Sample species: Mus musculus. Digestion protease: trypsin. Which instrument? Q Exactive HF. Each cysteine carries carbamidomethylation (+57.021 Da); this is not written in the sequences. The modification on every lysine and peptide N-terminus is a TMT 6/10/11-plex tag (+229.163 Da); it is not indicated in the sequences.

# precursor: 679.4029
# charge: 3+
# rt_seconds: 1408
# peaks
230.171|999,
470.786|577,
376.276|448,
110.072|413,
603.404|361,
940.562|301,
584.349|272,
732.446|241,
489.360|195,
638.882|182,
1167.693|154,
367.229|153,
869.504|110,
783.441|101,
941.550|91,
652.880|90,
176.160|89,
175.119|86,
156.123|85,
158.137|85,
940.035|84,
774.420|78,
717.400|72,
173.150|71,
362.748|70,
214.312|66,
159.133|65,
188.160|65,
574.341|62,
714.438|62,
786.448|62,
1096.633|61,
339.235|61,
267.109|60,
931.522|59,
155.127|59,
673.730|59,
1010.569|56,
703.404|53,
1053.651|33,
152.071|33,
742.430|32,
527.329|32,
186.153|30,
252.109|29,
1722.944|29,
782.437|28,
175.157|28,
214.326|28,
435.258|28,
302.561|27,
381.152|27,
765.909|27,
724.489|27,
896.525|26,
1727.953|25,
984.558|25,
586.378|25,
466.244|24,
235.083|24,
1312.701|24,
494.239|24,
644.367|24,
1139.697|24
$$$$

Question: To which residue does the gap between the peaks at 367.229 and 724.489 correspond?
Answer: For a gap of 357.260, the match is lysine (K) with a TMT 6/10/11-plex tag, with residue mass 357.258.

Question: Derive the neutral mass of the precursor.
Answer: M = (m/z − 1.00728) × 3 = 2035.187 Da.

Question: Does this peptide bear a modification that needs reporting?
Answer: The answer is no.

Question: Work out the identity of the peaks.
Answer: 110.072 is imm H | 230.171 is intact tag | 252.109 is int NH | 267.109 is int HE | 339.235 is a1+ | 362.748 is b2++ | 367.229 is b1+ | 376.276 is y1+ | 381.152 is int NHE | 435.258 is y5++ | 470.786 is b4++ | 489.360 is y2+ | 494.239 is int LNHE | 527.329 is b5++ | 574.341 is int KTD | 584.349 is b6++ | 586.378 is y3-NH3+ | 603.404 is y3+ | 644.367 is b7-NH3++ | 652.880 is b7++ | 673.730 is prec-NH3+++ | 714.438 is y4-H2O+ | 717.400 is b8++ | 724.489 is b2+ | 732.446 is y4+ | 765.909 is b9-NH3++ | 774.420 is b9++ | 869.504 is y5+ | 940.562 is b4+ | 1053.651 is b5+ | 1096.633 is y7+ | 1139.697 is a6+ | 1167.693 is b6+ | 1312.701 is y9+

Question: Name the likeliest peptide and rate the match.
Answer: HKTDLNHENLK - 99%

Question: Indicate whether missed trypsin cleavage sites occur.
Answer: The count is 1, after K2.